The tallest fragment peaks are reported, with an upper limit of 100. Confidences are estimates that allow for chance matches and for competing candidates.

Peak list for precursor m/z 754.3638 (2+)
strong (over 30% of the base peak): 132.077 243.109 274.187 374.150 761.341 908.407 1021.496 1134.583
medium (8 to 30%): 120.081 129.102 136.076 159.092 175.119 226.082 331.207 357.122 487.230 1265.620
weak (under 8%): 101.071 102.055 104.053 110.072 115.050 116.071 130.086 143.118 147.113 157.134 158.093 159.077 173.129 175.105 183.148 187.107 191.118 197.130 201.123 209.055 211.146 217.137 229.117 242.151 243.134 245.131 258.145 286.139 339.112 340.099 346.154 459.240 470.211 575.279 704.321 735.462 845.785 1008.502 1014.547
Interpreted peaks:
imm. Q 101.071
imm. E 102.055
imm. M 104.053
imm. F 120.081
y1-NH3 158.093
y1 175.119
internal-MI-CO 217.137
b2-NH3 226.082
b2 243.109
internal-MI 245.131
y2 274.187
a3 346.154
b3-NH3 357.122
b3 374.150
a4 459.240
b4-NH3 470.211
b4 487.230
y4 575.279
y5 704.321
y6 761.341
y7 908.407
y8 1021.496
y9 1134.583
y10 1265.620
Sequence: NQMILFGEE[Carbamidomethyl]DVR, probability 0.45 / NQMILFGEED[Carbamidomethyl]VR, probability 0.30 / something unlisted, probability 0.25
Precursor neutral mass: 1506.713 Da

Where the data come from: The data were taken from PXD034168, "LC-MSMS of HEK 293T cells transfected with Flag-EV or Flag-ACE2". The sample derives from Homo sapiens. Recorded for this sample: strain: HEK293T; material: cell lysate; genotype: Flag-ACE2 overexpression; treatment: bait: Flag-ACE2; extract: anti-FLAG M2 immunoprecipitation, whole gel lane. Proteolytic enzyme: trypsin. Instrument used: Q Exactive HF. Fragmentation used: HCD.